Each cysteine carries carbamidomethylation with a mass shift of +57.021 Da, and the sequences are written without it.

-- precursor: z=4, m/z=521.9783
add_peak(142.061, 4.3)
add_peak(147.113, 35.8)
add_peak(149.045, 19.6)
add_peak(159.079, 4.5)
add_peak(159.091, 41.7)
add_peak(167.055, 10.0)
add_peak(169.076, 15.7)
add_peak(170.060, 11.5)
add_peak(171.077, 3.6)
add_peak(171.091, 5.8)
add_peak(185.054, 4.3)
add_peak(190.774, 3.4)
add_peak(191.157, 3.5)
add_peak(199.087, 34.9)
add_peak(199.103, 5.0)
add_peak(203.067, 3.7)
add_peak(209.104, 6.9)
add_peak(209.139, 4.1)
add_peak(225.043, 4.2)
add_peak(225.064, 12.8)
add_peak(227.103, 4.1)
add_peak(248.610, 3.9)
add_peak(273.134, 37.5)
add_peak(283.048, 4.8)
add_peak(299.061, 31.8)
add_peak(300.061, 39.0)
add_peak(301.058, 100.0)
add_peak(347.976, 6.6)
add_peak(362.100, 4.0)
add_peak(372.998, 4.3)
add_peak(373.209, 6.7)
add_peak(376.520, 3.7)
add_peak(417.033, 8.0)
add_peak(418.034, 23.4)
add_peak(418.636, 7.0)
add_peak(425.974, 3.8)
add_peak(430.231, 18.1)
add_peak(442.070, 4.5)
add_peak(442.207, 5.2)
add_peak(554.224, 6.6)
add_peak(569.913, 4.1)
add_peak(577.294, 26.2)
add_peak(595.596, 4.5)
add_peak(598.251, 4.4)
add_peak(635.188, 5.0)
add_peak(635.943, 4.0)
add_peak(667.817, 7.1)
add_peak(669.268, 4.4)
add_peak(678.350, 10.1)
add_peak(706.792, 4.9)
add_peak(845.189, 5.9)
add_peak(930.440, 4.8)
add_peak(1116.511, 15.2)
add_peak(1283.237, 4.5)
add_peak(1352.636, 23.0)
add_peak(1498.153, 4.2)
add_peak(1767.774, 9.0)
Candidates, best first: {"NWDDMAHVWDHTFGPEK": "very strong, 99%"}
Modifications: none
Theoretical neutral mass: 2083.8847 Da
Precursor mass error: -0.3 ppm
Explained intensity: 34%
Cleavages seen: 9 of 16
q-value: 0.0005
Organism: Caenorhabditis elegans
Explained peaks: y1 +K 147.113, y3 +PE 373.209, y4 +G 430.231, y5 +F 577.294, y6 +T 678.350, y8 +DH 930.440, y9 +W 1116.511, y11 +HV 1352.636, y15 3+ 595.596, y11-H2O 2+ 667.817, a2 273.134, int(DDM) 362.100, imm(W) 159.091

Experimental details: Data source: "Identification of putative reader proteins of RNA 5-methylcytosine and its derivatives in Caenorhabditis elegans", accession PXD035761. Sample origin: Caenorhabditis elegans. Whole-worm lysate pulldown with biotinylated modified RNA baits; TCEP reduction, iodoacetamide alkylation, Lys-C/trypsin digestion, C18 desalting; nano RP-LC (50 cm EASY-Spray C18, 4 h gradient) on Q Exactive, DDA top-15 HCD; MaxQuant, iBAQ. Experimental condition: material: whole worm lysate, RNA bait pulldown; time: gravid adult; medium: NGM plates with E. coli HB101. Proteins were digested with trypsin. Acquired on Q Exactive. Where isotope peaks gave a fragment's charge, it was converted to its singly charged m/z.